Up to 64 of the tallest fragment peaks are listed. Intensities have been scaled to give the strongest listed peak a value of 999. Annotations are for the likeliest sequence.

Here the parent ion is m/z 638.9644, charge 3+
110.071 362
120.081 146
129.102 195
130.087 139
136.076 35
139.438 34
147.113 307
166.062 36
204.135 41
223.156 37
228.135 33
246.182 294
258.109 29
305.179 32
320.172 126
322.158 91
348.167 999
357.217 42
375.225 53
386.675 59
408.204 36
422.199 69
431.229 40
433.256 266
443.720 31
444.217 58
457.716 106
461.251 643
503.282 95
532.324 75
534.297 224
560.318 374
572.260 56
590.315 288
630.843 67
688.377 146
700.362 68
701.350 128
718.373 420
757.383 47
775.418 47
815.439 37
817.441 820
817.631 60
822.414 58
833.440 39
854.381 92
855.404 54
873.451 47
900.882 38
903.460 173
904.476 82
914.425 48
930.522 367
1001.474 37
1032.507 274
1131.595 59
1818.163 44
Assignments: 147.113: y1 +K, 204.135: y2 +G, 305.179: y3 +T, 854.381: y8, 1001.474: y9 +F, 572.260: y11(2+) +AA, 431.229: b3 +HRH, 322.158: b5(2+) +PD, 386.675: b6(2+) +E, 422.199: b7(2+) +A, 914.425: b8 +A, 457.716: b8(2+), 129.102: y1-H2O, 130.087: y1-NH3, 110.071: imm H, 120.081: imm F
Leading candidate: HRHPDEAAFFDTAS[Formyl]TGK
Posterior probability: 0.50
Runners-up: HRHPDEAAFFDT[Formyl]ASTGK, probability 0.30; HRHPDEAAFFDTAST[Formyl]GK, probability 0.05
Protein match: Fibrinogen alpha chain (FGA, P02671) | Location: 511-527 | Protein's organism: Homo sapiens | Neutral mass: 1913.871 Da

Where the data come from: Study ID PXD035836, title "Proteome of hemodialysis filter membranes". Organism of origin: Homo sapiens. Sample conditions: material: hemodialysis membrane eluate; clinical group: end stage renal disease; treatment: hemodialysis; extract: chaotropic buffer elution; time: day 9; method: Orbitrap Exploris 480 with FAIMS. Proteins were cut into peptides with trypsin. Note that fragmentation was by HCD.